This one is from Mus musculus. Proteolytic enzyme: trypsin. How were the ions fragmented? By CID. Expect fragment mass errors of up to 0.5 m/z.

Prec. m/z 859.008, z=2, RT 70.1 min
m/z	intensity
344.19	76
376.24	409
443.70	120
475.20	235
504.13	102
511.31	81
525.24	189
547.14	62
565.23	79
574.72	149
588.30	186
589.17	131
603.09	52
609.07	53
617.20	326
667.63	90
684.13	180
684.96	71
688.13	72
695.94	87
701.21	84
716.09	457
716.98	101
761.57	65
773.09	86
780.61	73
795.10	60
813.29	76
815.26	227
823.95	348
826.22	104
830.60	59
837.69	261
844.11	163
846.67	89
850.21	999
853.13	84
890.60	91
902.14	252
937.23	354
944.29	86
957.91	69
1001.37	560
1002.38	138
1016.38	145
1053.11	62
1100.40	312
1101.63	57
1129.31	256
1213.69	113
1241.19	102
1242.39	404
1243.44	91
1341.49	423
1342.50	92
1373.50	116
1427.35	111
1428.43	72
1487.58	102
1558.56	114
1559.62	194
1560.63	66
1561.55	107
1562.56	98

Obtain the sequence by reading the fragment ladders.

The precursor has m/z 859.008 and charge 2+, which gives a neutral mass of 1716.001 Da.

In the y series, reading runs from the C-terminus and begins at water plus a proton (19.018):
y1 376.24: +357.22 = K(+229.16)
y2 475.20: +98.96 = V
y3 588.30: +113.10 = L/I
y4 701.21: +112.91 = L/I
y5 815.26: +114.05 = N
y6 944.29: +129.03 = E
y7 1001.37: +57.08 = G
y8 1100.40: +99.03 = V
y9 1213.69: +113.29 = L/I
y10 1373.50: +159.81 = C(+57.02)
Step from the final y ion to the whole peptide (MH+): 343.51 = N with the terminal +229.16

b ladder, read from the N-terminal end, beginning with a proton (1.007):
b1 344.19: +343.18 = N with the terminal +229.16
b2 504.13: +159.94 = C(+57.02)
b3 617.20: +113.07 = L/I
b4 716.09: +98.89 = V
b5 773.09: +57.00 = G
b6 902.14: +129.05 = E
b7 1016.38: +114.24 = N
b8 1129.31: +112.93 = L/I
b9 1242.39: +113.08 = L/I
b10 1341.49: +99.10 = V
Step from the final b ion to the whole peptide (MH+ - H2O): 357.51 = K(+229.16)

Calculated mass 1716.001 Da; matched peptide [TMT6plex]-NC[Carbamidomethyl]LVGENLLVK[TMT6plex]. Telling L from I takes more than these masses.

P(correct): 0.99
Fragment annotation:
  1001.37 y7
  716.09 b4
  1341.49 b10
  376.24 y1
  1242.39 b9
  617.20 b3
  1100.40 y8
  1129.31 b8
  902.14 b6
  475.20 y2
  815.26 y5
  588.30 y3
  1016.38 b7
  1002.38 y7 13C
  1373.50 y10
  1213.69 y9
  504.13 b2
  716.98 b4 13C
  1342.50 b10 13C
  1243.44 b9 13C
  773.09 b5
  944.29 y6
  701.21 y4
  344.19 b1
  688.13 a4